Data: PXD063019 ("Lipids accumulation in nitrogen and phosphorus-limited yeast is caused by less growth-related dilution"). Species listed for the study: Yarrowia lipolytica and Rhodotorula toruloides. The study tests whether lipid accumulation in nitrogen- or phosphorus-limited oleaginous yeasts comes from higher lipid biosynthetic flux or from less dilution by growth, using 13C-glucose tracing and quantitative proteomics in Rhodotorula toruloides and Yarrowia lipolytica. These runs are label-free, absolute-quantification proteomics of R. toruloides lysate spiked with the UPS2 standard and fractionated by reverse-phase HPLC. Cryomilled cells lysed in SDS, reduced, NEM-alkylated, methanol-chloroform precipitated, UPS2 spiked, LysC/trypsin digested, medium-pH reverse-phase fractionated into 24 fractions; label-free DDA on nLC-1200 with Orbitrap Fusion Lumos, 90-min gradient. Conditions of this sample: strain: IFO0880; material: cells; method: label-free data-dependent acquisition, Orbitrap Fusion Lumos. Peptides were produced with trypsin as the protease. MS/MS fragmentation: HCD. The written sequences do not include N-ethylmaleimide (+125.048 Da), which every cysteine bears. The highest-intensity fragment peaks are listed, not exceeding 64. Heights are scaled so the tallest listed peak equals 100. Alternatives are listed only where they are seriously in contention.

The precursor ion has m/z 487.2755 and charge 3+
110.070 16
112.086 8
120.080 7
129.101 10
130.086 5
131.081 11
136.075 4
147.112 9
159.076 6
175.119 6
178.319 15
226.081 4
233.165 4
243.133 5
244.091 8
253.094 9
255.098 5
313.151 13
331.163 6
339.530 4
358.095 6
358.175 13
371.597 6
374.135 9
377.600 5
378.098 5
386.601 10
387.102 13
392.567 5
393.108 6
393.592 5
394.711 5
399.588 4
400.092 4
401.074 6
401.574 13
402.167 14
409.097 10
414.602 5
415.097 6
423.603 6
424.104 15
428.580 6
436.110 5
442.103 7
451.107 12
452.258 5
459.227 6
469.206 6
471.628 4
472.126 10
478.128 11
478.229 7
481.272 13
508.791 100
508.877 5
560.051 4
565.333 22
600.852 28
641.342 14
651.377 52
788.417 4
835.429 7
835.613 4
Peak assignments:
ion	m/z
y1	175.119
y9²⁺	508.791
y10²⁺	565.333
y11²⁺	600.852
y12²⁺	651.377
b2	159.076
b4	331.163
b4-H2O	313.151
a2	131.081
p-H2O³⁺	481.272
immonium H	110.070
immonium R-NH3	112.086
Best hit: SATAIPHRPSPLGR (prob. 90%)
Formula: C63H106N22O18 | Calculated monoisotopic mass: 1458.8055 Da | Precursor mass error: -0.6 ppm | Intensity explained: 43% | Cleavages seen: 5 of 13 | Species: Rhodotorula toruloides | Precursor neutral mass: 1458.805 Da | Order not fixed by the main ion series: S1-A2, P6-G13